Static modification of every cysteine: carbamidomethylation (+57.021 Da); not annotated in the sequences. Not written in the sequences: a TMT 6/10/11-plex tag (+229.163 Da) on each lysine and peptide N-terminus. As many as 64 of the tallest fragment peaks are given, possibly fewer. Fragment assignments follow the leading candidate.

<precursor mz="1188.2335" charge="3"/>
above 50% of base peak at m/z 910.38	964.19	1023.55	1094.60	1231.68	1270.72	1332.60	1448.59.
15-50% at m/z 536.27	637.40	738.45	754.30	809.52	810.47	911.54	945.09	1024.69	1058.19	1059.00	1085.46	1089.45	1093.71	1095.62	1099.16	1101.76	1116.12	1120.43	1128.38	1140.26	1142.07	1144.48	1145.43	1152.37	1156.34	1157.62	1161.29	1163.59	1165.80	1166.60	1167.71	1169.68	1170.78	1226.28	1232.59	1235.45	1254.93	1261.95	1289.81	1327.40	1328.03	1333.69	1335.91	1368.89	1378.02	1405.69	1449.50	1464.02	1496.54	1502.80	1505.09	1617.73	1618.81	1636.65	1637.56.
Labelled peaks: y4 = 536.27 | y5 +T = 637.40 | y6 +T = 738.45 | y8 +TA = 910.38 | y9 +L = 1023.55 | y10 +A = 1094.60 | y11 +H = 1231.68 | y12 +T = 1332.60 | y14 +AV = 1502.80 | y15 +D = 1617.73 | y18^2 +PVI = 964.19 | y20^2 +TS = 1058.19 | b4 = 754.30 | b8 = 1145.43 | b11 +STD = 1448.59 | b13 +TS = 1636.65 | b21^2 = 1235.45 | b22^2 +A = 1270.72 | b23^2 +L = 1327.40 | b24^2 +T = 1378.02 | b26^2 +AT = 1464.02 | b21-18^2 = 1226.28 | b24-18^2 = 1368.89 | y7 or y15^2 = 809.52 | y8 M+1 = 911.54 | y9 M+1 = 1024.69 | y10 M+1 = 1095.62 | y12 M+1 = 1333.69 | b11 M+1 = 1449.50
Top candidate: METYCSSGSTDTSPVIDAVTHALTATTPYTR (99%)
Modifications: only the fixed ones; Calculated monoisotopic mass: 3561.6806 Da; Error: -0.5 ppm; Explained intensity: 58%

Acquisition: Origin (species): Homo sapiens. The sample: fraction: 17. Digestion: trypsin. Acquisition details: instrument Orbitrap Fusion Lumos, fragmentation CID. Fragment tolerance: 0.5 m/z.